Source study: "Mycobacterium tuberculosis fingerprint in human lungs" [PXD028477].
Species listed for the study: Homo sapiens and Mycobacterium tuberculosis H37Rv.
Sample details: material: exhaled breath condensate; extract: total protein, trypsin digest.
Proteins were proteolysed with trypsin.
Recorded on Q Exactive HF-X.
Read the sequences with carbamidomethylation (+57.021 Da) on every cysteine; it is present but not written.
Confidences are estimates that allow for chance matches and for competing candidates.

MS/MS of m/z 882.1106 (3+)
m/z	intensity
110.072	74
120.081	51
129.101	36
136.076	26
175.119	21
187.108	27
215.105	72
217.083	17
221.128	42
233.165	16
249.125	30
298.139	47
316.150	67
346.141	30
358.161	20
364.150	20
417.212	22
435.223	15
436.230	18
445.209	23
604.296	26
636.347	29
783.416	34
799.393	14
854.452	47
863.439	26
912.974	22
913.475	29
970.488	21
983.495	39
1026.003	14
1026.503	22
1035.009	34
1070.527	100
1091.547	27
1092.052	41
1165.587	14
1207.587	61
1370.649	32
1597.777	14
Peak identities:
175.119 y1
436.230 y3
636.347 y5
783.416 y6
854.452 y7
983.495 y8
1070.527 y9
1207.587 y10
604.296 y10²⁺
1370.649 y11
1597.777 y13
799.393 y13²⁺
863.439 y14²⁺
912.974 y15²⁺
970.488 y16²⁺
1035.009 y17²⁺
1091.547 y18²⁺
215.105 b2
316.150 b3
1026.003 y17-H2O²⁺
1026.503 y17-NH3²⁺
298.139 b3-H2O
445.209 b4-H2O
187.108 a2
217.083 internal DT
221.128 internal TF-CO
249.125 internal TF
346.141 internal DTF-H2O
358.161 internal LED
364.150 internal DTF
110.072 immonium H
120.081 immonium F
136.076 immonium Y
913.475 y15²⁺ isotope
1092.052 y18²⁺ isotope
Call: VDTFLEDVKNLYHSEAFSINFR [firm, 99%]
Mods: none; Elemental formula: C121H178N30O37; Cleavages seen: 17 of 21; Taxon: Bos taurus; Observed mass: 2643.310 Da; Cleavage: one end was not made by the enzyme; Order not shown by the fragments: V1-D2, N10-L11, S18-I19, N20-F21